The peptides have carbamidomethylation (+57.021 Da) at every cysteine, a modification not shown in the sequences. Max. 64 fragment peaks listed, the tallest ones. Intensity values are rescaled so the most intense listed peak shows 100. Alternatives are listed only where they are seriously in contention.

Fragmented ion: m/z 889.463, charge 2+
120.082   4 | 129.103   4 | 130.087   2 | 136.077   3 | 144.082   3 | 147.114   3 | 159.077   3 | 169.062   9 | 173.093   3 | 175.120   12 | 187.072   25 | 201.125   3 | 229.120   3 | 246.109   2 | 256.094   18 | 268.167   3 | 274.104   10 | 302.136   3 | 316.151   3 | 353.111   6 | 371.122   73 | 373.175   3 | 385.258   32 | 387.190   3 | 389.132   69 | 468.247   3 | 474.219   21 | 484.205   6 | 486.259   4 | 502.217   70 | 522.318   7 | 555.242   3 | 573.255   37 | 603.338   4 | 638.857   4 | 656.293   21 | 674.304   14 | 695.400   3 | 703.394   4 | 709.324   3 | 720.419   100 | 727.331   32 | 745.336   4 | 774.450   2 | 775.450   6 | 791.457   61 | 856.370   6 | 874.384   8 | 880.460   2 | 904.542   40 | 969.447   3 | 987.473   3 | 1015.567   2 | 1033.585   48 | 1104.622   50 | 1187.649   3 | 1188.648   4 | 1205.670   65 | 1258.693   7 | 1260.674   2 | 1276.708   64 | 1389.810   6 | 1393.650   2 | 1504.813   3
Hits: {"(fo)-SASDIATAELAPTHPIR": "75%", "S(fo)ASDIATAELAPTHPIR": "15%"}
Localization is not certain.
Precursor neutral mass: 1776.911 Da
Annotation for the first candidate: y1 (175.120), y3 (385.258), y4 (522.318), y6 (720.419), y7 (791.457), y8 (904.542), y9 (1033.585), y10 (1104.622), y11 (1205.670), y11++ (603.338), y12 (1276.708), y12++ (638.857), y13++ (695.400), y14 (1504.813), b2 (187.072), b3 (274.104), b4 (389.132), b5 (502.217), b6 (573.255), b7 (674.304), b8 (745.336), b9 (874.384), b10 (987.473), y6-NH3 (703.394), y9-H2O (1015.567), y11-H2O (1187.649), y11-NH3 (1188.648), y12-H2O (1258.693), b2-H2O (169.062), b3-H2O (256.094), b4-H2O (371.122), b5-H2O (484.205), b6-H2O (555.242), b7-H2O (656.293), b8-H2O (727.331), b9-H2O (856.370), a2 (159.077), a3 (246.109), a5 (474.219), precursor-H2O++ (880.460), int(AT) (173.093), int(DI-CO) (201.125), int(DI) (229.120), int(TAE) (302.136), int(SDI) (316.151), int(ATAE) (373.175), int(ASDI) (387.190)

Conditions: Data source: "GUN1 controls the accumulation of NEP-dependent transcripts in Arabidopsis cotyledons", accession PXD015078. The sample was prepared from Arabidopsis thaliana. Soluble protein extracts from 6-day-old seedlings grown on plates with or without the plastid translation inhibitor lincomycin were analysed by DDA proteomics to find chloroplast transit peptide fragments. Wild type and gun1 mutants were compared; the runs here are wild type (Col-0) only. Sample details: strain: Col-0; genotype: wild type; material: seedlings (cotyledons); treatment: lincomycin; time: 6 days after sowing; extract: soluble protein fraction. The protein sample was treated with trypsin for digestion. Run on Q Exactive.